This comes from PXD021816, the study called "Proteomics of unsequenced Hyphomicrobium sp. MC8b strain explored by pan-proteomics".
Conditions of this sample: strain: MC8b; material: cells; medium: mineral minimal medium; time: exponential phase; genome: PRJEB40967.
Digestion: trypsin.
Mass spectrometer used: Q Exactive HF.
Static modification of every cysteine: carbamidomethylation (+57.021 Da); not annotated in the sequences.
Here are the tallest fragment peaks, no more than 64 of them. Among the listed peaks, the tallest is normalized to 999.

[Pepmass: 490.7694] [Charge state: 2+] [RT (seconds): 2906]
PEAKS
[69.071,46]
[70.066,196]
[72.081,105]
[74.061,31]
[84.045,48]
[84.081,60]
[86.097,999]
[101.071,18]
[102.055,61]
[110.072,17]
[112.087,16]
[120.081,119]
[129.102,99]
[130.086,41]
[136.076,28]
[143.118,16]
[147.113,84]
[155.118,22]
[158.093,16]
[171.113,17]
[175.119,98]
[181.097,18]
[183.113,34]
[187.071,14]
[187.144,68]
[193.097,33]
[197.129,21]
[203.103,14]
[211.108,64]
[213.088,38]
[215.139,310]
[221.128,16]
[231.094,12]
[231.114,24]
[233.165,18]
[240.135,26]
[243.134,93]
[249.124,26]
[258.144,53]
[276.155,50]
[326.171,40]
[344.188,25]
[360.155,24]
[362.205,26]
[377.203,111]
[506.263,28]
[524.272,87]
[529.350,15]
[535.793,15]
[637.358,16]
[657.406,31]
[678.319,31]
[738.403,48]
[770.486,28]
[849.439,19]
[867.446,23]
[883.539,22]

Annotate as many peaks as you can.
147.113 → y1
276.155 → y2
377.203 → y3
524.272 → y4
637.358 → y5
738.403 → y6
867.446 → y7
243.134 → b2
129.102 → y1-H2O
130.086 → y1-NH3
258.144 → y2-H2O
506.263 → y4-H2O
849.439 → y7-H2O
326.171 → b3-H2O
215.139 → a2
221.128 → internal FT-CO
231.114 → internal FT-H2O
249.124 → internal FT
362.205 → internal TLF
74.061 → imm T
84.045 → imm E-H2O
84.081 → imm K-NH3
86.097 → imm L/I
102.055 → imm E
120.081 → imm F

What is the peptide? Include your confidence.
- IETLFTEK - 0.99

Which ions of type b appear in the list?
b2.

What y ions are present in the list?
y1, y2, y3, y4, y5, y6 and y7.

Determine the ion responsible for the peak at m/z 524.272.
The annotation at m/z 524.272 is y4, which stands for the last 4 residues (FTEK), charge 1+.